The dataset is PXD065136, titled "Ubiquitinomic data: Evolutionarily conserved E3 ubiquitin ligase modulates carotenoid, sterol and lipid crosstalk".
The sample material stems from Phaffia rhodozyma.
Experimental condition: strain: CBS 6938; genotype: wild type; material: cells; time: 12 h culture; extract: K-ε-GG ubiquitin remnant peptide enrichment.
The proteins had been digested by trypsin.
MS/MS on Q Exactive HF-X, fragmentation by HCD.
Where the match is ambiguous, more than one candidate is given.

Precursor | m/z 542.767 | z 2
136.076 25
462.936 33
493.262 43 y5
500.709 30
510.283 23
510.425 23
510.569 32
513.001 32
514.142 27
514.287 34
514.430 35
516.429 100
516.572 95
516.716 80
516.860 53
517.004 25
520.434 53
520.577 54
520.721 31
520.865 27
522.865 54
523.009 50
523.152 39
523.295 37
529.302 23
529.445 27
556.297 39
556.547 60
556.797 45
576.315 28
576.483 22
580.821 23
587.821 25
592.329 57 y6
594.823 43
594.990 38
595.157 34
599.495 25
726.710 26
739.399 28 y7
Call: SGSNFVTTGSK
How sure: 0.90
Other contenders: none close
Chemical formula: C45H73N13O18
Intensity explained: 8%
Source protein: Predicted proline-serine-threonine phosphatase-interacting protein (PSTPIP) (A0A0F7SXV0)
Organism: Phaffia rhodozyma
Measured neutral mass: 1083.519 Da
Order not fixed by the main ion series: S1-N4, T7-K11